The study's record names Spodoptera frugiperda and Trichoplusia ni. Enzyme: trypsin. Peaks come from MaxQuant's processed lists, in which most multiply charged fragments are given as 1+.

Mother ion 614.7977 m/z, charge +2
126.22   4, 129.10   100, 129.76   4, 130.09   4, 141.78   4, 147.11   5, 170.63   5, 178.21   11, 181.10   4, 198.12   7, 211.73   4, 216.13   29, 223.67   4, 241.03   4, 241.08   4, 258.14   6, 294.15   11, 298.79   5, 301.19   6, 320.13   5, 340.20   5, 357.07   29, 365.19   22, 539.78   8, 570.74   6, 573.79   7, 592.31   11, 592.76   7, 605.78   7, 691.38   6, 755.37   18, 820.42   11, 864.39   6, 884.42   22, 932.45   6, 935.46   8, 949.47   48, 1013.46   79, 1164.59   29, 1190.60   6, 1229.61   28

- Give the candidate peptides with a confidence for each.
  SKEEYNIAM(+15.99)K, high, 99%

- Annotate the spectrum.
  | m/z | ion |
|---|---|
| 129.10 | y1-H2O |
| 130.09 | y1-NH3 |
| 147.11 | y1 |
| 198.12 | b2-H2O |
| 216.13 | b2 |
| 294.15 | y2 |
| 301.19 | y3-CH4SO |
| 365.19 | y3 |
| 592.31 | y5 |
| 691.38 | y6-CH4SO |
| 755.37 | y6 |
| 820.42 | y7-CH4SO |
| 884.42 | y7 |
| 949.47 | y8-CH4SO |
| 1013.46 | y8 |

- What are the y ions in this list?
  y1, y2, y3, y5, y6, y7 and y8.

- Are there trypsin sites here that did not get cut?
  1 in total, after K2.

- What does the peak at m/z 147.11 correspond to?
  It is y1 at m/z 147.11: the last residue (K), charge 1+.